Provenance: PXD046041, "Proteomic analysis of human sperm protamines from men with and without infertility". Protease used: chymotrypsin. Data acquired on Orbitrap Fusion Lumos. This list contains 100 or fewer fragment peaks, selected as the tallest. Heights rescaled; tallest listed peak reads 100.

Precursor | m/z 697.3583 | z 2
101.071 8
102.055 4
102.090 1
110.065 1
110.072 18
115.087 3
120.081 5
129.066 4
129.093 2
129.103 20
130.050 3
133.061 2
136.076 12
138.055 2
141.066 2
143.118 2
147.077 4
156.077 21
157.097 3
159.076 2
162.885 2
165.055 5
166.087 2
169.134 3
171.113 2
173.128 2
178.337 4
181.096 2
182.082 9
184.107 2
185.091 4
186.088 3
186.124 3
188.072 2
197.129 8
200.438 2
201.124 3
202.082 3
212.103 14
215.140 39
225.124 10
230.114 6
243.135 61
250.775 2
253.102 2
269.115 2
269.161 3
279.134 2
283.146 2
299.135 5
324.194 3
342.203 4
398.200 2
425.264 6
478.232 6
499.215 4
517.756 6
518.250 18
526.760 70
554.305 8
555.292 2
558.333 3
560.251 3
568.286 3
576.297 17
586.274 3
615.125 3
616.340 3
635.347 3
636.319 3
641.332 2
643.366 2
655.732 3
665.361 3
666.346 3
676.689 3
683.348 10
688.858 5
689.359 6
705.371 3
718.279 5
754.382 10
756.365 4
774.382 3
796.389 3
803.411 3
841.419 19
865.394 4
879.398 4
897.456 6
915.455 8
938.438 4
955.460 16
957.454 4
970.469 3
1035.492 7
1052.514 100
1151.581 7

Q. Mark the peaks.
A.
156.08 → y1
269.16 → y2
425.26 → y3
554.31 → y4
683.35 → y5
754.38 → y6
841.42 → y7
955.46 → y8
478.23 → y8 2+
1052.51 → y9
526.76 → y9 2+
1151.58 → y10
576.30 → y10 2+
243.14 → b2
342.20 → b3
938.44 → y8-NH3
1035.49 → y9-NH3
517.76 → y9-H2O 2+
518.25 → y9-NH3 2+
225.12 → b2-H2O
324.19 → b3-H2O
102.06 → a1
215.14 → a2
141.07 → internal SA-H2O
159.08 → internal SA
169.13 → internal VP-CO
184.11 → internal PN-CO
197.13 → internal VP
202.08 → internal NS
212.10 → internal PN
299.14 → internal PNS
499.22 → internal PNSAE
110.07 → imm H

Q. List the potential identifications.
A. EIVPNSAEERLH - confident